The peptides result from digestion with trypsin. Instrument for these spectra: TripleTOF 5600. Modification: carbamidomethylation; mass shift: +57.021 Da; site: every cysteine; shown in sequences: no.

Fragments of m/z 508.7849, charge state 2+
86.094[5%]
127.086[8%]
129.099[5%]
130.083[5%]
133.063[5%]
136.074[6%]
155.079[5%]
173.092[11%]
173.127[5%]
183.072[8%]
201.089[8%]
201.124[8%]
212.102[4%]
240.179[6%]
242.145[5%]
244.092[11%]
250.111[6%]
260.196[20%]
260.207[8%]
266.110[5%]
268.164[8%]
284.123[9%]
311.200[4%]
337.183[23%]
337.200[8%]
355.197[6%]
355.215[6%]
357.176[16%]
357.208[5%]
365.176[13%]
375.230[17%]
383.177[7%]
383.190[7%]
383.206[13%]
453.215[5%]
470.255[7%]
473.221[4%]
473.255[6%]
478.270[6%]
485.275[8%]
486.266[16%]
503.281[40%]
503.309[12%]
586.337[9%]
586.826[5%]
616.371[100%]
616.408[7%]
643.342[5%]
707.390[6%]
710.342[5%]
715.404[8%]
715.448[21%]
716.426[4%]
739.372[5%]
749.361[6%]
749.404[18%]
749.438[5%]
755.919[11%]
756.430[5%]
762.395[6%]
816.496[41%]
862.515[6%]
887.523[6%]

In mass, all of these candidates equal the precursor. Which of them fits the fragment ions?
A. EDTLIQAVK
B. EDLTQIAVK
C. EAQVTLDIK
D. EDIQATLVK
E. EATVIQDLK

Option E: EATVIQDLK.

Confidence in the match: confident
Fragment annotation: 616.371 y5; 816.496 y7; 503.281 y4; 715.448 y6; 260.196 y2; 375.230 y3; 486.266 y4-NH3; 173.092 a2; 284.123 b3-H2O; 201.089 b2; 201.124 internal TV; 485.275 y4-H2O; 383.190 b4-H2O; 887.523 y8; 357.208 y3-H2O; 86.094 imm(L/I); 739.372 b7-H2O